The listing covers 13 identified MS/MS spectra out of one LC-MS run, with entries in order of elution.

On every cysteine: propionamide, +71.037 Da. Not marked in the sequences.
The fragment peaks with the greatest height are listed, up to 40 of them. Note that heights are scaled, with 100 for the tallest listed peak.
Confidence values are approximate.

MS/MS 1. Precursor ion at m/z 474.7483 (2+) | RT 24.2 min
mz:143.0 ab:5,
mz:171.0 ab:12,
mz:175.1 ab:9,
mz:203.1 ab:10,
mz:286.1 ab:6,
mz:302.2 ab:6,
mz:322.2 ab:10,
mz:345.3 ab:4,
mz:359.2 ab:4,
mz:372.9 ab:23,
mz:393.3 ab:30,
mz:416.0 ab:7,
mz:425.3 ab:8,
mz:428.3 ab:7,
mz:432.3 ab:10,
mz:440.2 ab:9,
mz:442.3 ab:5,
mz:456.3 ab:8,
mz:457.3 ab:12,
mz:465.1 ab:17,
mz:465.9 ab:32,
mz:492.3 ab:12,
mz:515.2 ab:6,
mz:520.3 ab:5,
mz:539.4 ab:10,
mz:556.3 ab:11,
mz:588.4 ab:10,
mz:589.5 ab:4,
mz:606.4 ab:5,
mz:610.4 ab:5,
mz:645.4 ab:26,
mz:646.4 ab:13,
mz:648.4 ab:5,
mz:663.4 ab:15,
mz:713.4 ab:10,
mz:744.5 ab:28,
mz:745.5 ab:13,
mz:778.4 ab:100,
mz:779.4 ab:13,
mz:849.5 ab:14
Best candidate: VADGNVAFR (prob. 99%)
Marked peaks:
m/z 175.1: y1
m/z 322.2: y2
m/z 393.3: y3
m/z 492.3: y4
m/z 606.4: y5
m/z 663.4: y6
m/z 778.4: y7
m/z 849.5: y8
m/z 425.3: y8 2+
m/z 171.0: b2
m/z 286.1: b3
m/z 457.3: b5
m/z 556.3: b6
m/z 588.4: y5-H2O
m/z 645.4: y6-H2O
m/z 440.2: b5-NH3
m/z 539.4: b6-NH3
m/z 610.4: b7-NH3
m/z 143.0: a2
m/z 465.9: p-H2O 2+
m/z 589.5: y5-H2O isotope
m/z 646.4: y6-H2O isotope
m/z 779.4: y7 isotope

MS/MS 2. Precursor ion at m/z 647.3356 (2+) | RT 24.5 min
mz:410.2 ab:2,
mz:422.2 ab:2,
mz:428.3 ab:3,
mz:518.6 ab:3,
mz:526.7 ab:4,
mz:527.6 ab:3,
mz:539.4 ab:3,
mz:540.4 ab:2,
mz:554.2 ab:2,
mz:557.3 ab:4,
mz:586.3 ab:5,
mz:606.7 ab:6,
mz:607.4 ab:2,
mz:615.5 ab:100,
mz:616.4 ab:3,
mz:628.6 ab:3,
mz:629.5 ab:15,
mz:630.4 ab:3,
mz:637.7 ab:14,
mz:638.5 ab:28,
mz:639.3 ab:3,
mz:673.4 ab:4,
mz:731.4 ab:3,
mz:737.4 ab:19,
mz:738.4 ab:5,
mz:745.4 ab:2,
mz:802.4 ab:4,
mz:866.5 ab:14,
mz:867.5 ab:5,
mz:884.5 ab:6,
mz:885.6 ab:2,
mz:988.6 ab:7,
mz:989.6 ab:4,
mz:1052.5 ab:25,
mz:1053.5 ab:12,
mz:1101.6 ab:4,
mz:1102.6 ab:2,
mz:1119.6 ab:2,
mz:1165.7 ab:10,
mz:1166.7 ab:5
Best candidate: KLWESTQM[Oxidation]VR (prob. 99%)
Marked peaks:
m/z 737.4: y6
m/z 866.5: y7
m/z 1052.5: y8
m/z 1165.7: y9
m/z 428.3: b3
m/z 557.3: b4
m/z 745.4: b6
m/z 1119.6: b9
m/z 410.2: b3-H2O
m/z 539.4: b4-H2O
m/z 1101.6: b9-H2O
m/z 638.5: p-H2O 2+
m/z 738.4: y6 isotope
m/z 867.5: y7 isotope
m/z 1053.5: y8 isotope
m/z 1166.7: y9 isotope

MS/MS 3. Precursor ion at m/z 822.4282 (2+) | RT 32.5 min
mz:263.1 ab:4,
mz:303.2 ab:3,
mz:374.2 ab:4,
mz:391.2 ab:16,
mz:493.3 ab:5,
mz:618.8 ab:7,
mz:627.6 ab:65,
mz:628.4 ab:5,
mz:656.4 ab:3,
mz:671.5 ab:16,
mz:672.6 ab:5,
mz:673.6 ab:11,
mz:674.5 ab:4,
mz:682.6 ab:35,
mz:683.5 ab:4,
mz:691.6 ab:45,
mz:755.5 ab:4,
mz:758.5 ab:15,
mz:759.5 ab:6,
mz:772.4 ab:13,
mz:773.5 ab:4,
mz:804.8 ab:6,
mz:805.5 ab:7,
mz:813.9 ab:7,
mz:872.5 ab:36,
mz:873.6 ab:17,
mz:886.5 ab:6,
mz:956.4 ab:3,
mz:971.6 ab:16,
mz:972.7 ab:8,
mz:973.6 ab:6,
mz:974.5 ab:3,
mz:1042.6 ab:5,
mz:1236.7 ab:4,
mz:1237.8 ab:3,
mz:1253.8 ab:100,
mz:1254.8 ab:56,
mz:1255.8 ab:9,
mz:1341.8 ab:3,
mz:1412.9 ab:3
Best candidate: YVQPNAVNSPSLAAGR (prob. 99%)
Marked peaks:
m/z 303.2: y3
m/z 671.5: y7
m/z 758.5: y8
m/z 872.5: y9
m/z 971.6: y10
m/z 1253.8: y13
m/z 627.6: y13 2+
m/z 691.6: y14 2+
m/z 263.1: b2
m/z 391.2: b3
m/z 673.6: b6
m/z 772.4: b7
m/z 886.5: b8
m/z 973.6: b9
m/z 1341.8: b13
m/z 1412.9: b14
m/z 1236.7: y13-NH3
m/z 682.6: y14-H2O 2+
m/z 656.4: b6-NH3
m/z 755.5: b7-NH3
m/z 956.4: b9-NH3
m/z 672.6: y7 isotope
m/z 674.5: b6 isotope
m/z 759.5: y8 isotope
m/z 773.5: b7 isotope
m/z 873.6: y9 isotope
m/z 972.7: y10 isotope
m/z 974.5: b9 isotope
m/z 1237.8: y13-NH3 isotope
m/z 1254.8: y13 isotope

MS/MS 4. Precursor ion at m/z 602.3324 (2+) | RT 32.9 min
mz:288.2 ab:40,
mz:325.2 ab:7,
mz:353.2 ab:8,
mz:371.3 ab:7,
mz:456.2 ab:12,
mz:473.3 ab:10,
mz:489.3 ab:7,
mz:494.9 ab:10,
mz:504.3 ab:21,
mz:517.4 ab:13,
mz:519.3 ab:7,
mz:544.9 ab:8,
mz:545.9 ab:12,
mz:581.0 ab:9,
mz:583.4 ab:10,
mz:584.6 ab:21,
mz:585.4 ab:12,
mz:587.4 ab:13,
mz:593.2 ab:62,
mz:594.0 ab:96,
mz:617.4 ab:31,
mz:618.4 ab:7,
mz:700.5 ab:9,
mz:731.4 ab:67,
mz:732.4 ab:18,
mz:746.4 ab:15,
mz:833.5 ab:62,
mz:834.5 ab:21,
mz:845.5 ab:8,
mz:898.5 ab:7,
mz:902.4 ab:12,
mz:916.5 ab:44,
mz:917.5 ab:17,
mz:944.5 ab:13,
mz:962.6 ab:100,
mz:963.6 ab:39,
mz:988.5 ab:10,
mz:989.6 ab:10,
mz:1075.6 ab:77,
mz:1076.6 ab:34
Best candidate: KLESELSELR (prob. 99%)
Marked peaks:
m/z 288.2: y2
m/z 504.3: y4
m/z 617.4: y5
m/z 746.4: y6
m/z 833.5: y7
m/z 962.6: y8
m/z 1075.6: y9
m/z 371.3: b3
m/z 587.4: b5
m/z 700.5: b6
m/z 916.5: b8
m/z 944.5: y8-H2O
m/z 353.2: b3-H2O
m/z 898.5: b8-H2O
m/z 593.2: p-H2O 2+
m/z 618.4: y5 isotope
m/z 834.5: y7 isotope
m/z 917.5: b8 isotope
m/z 963.6: y8 isotope
m/z 1076.6: y9 isotope

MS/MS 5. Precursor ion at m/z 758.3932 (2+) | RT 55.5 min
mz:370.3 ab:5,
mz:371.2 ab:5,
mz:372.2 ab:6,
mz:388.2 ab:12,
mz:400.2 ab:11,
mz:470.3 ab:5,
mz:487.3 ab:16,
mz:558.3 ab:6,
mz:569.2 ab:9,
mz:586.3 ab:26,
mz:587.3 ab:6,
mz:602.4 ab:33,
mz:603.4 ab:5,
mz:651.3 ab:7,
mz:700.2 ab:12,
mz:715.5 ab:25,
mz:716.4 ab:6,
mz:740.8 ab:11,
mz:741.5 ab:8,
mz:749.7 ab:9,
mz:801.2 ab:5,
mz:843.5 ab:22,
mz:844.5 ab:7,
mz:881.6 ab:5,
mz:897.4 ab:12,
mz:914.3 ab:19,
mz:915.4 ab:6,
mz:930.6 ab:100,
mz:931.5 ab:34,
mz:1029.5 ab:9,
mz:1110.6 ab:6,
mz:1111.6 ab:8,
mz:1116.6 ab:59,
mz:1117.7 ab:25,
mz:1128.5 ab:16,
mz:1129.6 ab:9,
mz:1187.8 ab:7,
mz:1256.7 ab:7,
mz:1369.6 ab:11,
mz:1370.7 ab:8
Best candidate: VDNAWSQIDVQLK (prob. 99%)
Marked peaks:
m/z 388.2: y3
m/z 487.3: y4
m/z 602.4: y5
m/z 715.5: y6
m/z 843.5: y7
m/z 930.6: y8
m/z 1116.6: y9
m/z 1187.8: y10
m/z 651.3: y11 2+
m/z 400.2: b4
m/z 586.3: b5
m/z 914.3: b8
m/z 1029.5: b9
m/z 1128.5: b10
m/z 1256.7: b11
m/z 1369.6: b12
m/z 370.3: y3-H2O
m/z 470.3: y4-NH3
m/z 569.2: b5-NH3
m/z 897.4: b8-NH3
m/z 1110.6: b10-H2O
m/z 372.2: a4
m/z 558.3: a5
m/z 749.7: p-H2O 2+
m/z 587.3: b5 isotope
m/z 603.4: y5 isotope
m/z 716.4: y6 isotope
m/z 844.5: y7 isotope
m/z 915.4: b8 isotope
m/z 931.5: y8 isotope
m/z 1117.7: y9 isotope
m/z 1129.6: b10 isotope
m/z 1370.7: b12 isotope

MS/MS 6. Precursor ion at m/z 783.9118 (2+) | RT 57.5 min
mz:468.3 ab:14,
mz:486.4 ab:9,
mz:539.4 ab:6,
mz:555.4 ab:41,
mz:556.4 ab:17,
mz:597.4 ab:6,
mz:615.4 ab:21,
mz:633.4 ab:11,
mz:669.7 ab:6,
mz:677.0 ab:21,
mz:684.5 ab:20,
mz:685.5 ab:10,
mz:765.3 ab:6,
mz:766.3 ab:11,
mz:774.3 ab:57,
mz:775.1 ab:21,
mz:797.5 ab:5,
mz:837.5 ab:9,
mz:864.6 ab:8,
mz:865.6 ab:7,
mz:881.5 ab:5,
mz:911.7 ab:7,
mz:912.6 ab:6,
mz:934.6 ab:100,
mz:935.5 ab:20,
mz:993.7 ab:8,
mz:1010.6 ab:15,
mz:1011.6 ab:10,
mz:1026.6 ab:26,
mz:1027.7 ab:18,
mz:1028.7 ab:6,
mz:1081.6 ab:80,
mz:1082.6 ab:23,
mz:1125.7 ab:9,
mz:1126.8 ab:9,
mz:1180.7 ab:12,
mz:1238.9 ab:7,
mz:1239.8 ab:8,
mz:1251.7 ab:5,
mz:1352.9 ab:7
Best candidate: TITAVFPGAEIYER (prob. 90%)
Marked peaks:
m/z 837.5: y7
m/z 934.6: y8
m/z 1081.6: y9
m/z 1180.7: y10
m/z 1251.7: y11
m/z 1352.9: y12
m/z 677.0: y12 2+
m/z 486.4: b5
m/z 633.4: b6
m/z 468.3: b5-H2O
m/z 615.4: b6-H2O
m/z 935.5: y8 isotope

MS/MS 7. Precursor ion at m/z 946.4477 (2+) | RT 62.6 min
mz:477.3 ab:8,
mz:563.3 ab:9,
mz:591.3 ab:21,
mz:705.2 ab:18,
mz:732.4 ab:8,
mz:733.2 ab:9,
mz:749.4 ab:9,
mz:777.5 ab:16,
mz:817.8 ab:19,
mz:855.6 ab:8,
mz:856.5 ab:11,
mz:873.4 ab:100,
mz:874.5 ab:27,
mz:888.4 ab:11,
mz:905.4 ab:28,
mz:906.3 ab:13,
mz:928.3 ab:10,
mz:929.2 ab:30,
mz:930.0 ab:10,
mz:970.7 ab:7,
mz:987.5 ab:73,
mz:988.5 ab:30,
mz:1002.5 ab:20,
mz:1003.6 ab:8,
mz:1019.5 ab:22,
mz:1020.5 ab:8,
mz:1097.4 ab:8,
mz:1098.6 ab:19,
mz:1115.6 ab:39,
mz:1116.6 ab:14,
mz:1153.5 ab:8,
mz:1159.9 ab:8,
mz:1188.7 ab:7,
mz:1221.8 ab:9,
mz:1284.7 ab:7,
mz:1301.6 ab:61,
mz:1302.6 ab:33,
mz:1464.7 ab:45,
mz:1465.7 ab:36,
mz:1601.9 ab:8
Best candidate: WAGIYWQNPANNWGSK (prob. 99%)
Marked peaks:
m/z 477.3: y4
m/z 705.2: y6
m/z 873.4: y8
m/z 987.5: y9
m/z 1115.6: y10
m/z 1301.6: y11
m/z 1464.7: y12
m/z 733.2: y12 2+
m/z 817.8: y14 2+
m/z 777.5: b6
m/z 905.4: b7
m/z 1019.5: b8
m/z 1116.6: b9
m/z 855.6: y8-H2O
m/z 856.5: y8-NH3
m/z 888.4: b7-NH3
m/z 1002.5: b8-NH3
m/z 563.3: a5
m/z 749.4: a6
m/z 591.3: y5 or b5
m/z 1098.6: b9-H2O or y10-NH3
m/z 874.5: y8 isotope
m/z 906.3: b7 isotope
m/z 988.5: y9 isotope
m/z 1003.6: b8-NH3 isotope
m/z 1020.5: b8 isotope
m/z 1302.6: y11 isotope
m/z 1465.7: y12 isotope

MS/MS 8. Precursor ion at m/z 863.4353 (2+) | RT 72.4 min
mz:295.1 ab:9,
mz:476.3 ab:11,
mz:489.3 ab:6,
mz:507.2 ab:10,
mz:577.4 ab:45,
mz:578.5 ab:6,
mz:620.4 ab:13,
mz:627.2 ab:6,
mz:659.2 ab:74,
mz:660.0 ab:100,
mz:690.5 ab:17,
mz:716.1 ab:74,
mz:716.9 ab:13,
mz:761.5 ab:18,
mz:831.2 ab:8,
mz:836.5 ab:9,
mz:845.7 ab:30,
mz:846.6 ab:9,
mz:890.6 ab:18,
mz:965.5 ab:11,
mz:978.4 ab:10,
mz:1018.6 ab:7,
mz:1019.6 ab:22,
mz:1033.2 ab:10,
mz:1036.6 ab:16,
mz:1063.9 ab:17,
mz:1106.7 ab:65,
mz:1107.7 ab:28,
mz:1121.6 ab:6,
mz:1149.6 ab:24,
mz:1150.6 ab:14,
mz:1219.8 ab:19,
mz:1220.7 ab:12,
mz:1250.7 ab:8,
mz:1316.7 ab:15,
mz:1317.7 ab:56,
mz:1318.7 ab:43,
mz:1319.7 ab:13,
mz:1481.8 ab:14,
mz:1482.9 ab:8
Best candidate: IMDFLSEEAITTDLK (prob. 99%)
Marked peaks:
m/z 476.3: y4
m/z 577.4: y5
m/z 690.5: y6
m/z 761.5: y7
m/z 890.6: y8
m/z 1019.6: y9
m/z 1106.7: y10
m/z 1219.8: y11
m/z 1481.8: y13
m/z 507.2: b4
m/z 620.4: b5
m/z 836.5: b7
m/z 965.5: b8
m/z 1036.6: b9
m/z 1149.6: b10
m/z 1250.7: b11
m/z 489.3: b4-H2O
m/z 1018.6: b9-H2O
m/z 1121.6: a10
m/z 578.5: y5 isotope
m/z 1107.7: y10 isotope
m/z 1150.6: b10 isotope
m/z 1220.7: y11 isotope
m/z 1482.9: y13 isotope

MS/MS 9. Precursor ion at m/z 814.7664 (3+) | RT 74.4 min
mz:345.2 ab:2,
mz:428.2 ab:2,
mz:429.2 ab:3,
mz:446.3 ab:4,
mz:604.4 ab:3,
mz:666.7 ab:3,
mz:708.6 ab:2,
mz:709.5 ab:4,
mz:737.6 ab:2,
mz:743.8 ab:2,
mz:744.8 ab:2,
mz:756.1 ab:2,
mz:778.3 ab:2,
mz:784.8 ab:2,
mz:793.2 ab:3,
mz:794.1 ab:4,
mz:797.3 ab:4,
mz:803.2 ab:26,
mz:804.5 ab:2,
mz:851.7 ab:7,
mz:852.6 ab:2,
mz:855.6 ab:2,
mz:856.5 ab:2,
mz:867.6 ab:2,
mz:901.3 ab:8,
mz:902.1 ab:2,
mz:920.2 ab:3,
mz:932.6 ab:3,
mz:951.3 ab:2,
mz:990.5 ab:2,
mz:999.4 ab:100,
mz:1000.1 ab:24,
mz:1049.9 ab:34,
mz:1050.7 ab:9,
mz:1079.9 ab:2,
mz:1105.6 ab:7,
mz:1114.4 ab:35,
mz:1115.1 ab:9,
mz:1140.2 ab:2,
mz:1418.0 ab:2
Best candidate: TNETPVVFHPIGAFGASLGLWTK (prob. 99%)
Marked peaks:
m/z 804.5: y7
m/z 932.6: y9
m/z 709.5: y14 2+
m/z 778.3: y15 2+
m/z 851.7: y16 2+
m/z 901.3: y17 2+
m/z 999.4: y19 2+
m/z 666.7: y19 3+
m/z 1049.9: y20 2+
m/z 1114.4: y21 2+
m/z 345.2: b3
m/z 446.3: b4
m/z 784.8: b15 2+
m/z 920.2: b18 2+
m/z 428.2: b4-H2O
m/z 429.2: b4-NH3

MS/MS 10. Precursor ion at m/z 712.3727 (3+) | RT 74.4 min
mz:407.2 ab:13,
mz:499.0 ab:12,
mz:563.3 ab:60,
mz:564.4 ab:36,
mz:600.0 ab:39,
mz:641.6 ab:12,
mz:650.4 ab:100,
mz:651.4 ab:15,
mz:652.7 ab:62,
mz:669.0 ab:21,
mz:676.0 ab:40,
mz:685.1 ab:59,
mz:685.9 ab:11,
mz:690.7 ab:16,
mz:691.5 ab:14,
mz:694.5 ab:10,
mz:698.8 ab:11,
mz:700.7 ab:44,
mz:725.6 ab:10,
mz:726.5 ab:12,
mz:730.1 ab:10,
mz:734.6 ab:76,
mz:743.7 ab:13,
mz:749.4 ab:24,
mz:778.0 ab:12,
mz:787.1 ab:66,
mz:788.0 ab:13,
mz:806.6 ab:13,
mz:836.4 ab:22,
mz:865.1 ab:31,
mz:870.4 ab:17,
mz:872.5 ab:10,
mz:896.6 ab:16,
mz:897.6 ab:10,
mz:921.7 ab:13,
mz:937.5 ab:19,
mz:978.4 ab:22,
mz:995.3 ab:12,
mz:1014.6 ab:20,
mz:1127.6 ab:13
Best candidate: IPETMNAISGLATSVSGVLM[Oxidation]K (prob. 99%)
Marked peaks:
m/z 407.2: y3
m/z 563.3: y5
m/z 650.4: y6
m/z 749.4: y7
m/z 836.4: y8
m/z 937.5: y9
m/z 725.6: y15 2+
m/z 870.4: b8
m/z 1014.6: b10
m/z 1127.6: b11
m/z 600.0: b12 2+
m/z 743.7: b15 2+
m/z 787.1: b16 2+
m/z 865.1: b18 2+
m/z 921.7: b19 2+
m/z 995.3: b20 2+
m/z 499.0: b10-H2O 2+
m/z 685.1: b14-H2O 2+
m/z 734.6: b15-H2O 2+
m/z 778.0: b16-H2O 2+
m/z 806.6: b17-H2O 2+
m/z 651.4: y6 isotope

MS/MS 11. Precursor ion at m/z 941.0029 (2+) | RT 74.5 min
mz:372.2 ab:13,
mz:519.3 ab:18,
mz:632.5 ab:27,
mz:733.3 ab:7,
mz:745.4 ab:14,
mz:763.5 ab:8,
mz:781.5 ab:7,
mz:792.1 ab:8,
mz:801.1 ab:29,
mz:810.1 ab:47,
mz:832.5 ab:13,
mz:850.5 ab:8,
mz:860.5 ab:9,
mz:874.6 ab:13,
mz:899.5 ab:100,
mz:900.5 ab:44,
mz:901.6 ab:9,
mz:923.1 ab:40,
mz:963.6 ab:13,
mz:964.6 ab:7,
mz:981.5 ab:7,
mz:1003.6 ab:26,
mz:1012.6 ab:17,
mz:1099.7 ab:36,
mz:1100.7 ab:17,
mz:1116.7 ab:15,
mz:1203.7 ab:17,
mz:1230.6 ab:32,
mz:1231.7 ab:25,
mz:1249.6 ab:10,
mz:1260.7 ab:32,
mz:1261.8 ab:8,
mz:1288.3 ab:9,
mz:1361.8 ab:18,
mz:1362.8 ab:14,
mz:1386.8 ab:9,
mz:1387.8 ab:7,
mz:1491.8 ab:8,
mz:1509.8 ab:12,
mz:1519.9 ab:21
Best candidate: VYVGTTGSLEEILFGPAK (prob. 99%)
Marked peaks:
m/z 372.2: y4
m/z 519.3: y5
m/z 632.5: y6
m/z 874.6: y8
m/z 1003.6: y9
m/z 1116.7: y10
m/z 1203.7: y11
m/z 1260.7: y12
m/z 1361.8: y13
m/z 1519.9: y15
m/z 810.1: y16 2+
m/z 1249.6: b12
m/z 1362.8: b13
m/z 1509.8: b14
m/z 1099.7: y10-NH3
m/z 801.1: y16-H2O 2+
m/z 860.5: b9-H2O
m/z 1491.8: b14-H2O
m/z 1100.7: y10-NH3 isotope
m/z 1261.8: y12 isotope

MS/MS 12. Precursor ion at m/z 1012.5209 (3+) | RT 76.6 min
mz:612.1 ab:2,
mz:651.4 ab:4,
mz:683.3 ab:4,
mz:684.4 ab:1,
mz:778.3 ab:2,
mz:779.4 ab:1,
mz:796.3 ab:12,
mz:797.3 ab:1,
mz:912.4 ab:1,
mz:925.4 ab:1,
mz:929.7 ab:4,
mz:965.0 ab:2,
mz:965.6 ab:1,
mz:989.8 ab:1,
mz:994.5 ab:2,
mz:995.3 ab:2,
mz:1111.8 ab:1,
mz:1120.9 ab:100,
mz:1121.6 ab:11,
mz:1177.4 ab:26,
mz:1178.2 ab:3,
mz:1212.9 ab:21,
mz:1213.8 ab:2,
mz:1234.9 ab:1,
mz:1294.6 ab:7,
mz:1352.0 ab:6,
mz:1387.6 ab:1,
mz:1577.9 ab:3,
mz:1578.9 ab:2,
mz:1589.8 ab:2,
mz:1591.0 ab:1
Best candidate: DFADYALPLTAGGFIYLAGSDLIPELHR (prob. 90%)
Marked peaks:
m/z 651.4: y5
m/z 929.7: y17 2+
m/z 965.0: y18 2+
m/z 1120.9: y21 2+
m/z 1177.4: y22 2+
m/z 1212.9: y23 2+
m/z 1294.6: y24 2+
m/z 1352.0: y25 2+
m/z 683.3: b6
m/z 796.3: b7
m/z 684.4: b6 isotope
m/z 797.3: b7 isotope

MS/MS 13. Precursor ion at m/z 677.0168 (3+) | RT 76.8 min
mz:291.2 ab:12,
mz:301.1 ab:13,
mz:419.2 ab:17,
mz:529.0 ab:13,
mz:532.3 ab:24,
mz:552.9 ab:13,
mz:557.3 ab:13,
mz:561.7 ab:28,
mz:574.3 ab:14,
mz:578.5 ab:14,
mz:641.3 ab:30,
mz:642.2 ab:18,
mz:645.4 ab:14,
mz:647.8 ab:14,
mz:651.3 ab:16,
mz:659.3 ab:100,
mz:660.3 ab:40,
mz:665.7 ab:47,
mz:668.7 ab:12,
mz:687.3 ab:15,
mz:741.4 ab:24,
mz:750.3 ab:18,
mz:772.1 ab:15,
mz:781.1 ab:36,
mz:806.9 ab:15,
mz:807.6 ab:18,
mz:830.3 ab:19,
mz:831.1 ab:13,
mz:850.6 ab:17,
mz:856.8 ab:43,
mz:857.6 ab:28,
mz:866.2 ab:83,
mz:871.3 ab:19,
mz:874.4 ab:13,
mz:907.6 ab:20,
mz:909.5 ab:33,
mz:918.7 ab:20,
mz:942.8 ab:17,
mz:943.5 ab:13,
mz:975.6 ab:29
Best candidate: WLQEIGFFTGYIQADLK (prob. 90%)
Marked peaks:
m/z 574.3: y5
m/z 687.3: y6
m/z 850.6: y7
m/z 907.6: y8
m/z 578.5: y10 2+
m/z 557.3: b4
m/z 874.4: b7
m/z 561.7: b9 2+
m/z 552.9: b9-H2O 2+

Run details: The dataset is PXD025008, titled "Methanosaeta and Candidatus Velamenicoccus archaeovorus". Protease for the digest: trypsin. Peptides were fragmented with CID and the spectra were recorded on LTQ Orbitrap Velos. Low-resolution MS/MS; allow 0.5 m/z on fragment masses.